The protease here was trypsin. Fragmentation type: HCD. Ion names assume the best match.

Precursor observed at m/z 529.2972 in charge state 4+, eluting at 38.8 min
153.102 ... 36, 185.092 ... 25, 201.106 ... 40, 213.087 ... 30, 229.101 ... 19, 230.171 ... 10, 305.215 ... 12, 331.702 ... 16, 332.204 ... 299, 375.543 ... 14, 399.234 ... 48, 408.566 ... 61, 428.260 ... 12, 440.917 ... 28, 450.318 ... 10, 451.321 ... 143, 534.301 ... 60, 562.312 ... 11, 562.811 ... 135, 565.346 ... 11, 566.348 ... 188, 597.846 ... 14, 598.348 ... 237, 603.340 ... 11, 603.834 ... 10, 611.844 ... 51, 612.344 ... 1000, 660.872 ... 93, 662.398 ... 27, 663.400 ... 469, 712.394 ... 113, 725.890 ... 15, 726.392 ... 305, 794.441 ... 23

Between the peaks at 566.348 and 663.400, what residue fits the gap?
A residue mass of 97.053, that of proline (P), matches the observed gap of 97.052.

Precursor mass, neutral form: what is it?
2113.160 Da, the result of (m/z minus 1.00728) times 4.

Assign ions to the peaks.
y1 +K[TMTpro] (451.321), y2 +D (566.348), y3 +P (663.400), y3++ (332.204), y4 +M (794.441), b5++ (428.260), b7++ +PD (534.301), b8++ +G (562.811), b8+++ (375.543), b9++ +V (612.344), b9+++ (408.566), b10++ +P (660.872), b10+++ (440.917), b11++ +M (726.392), b9-H2O++ (603.340), b9-NH3++ (603.834), PD-CO internal (185.092), PM-CO internal (201.106), PD internal (213.087), PM internal (229.101), tag ion (305.215)

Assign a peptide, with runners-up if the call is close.
1. [TMTpro]-SHLGRPDGVPMPDK[TMTpro]	0.99

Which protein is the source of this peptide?
Phosphoglycerate kinase 1 (Pgk1, P09411), residues 62 to 75.

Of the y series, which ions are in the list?
y1, y2, y3 and y4.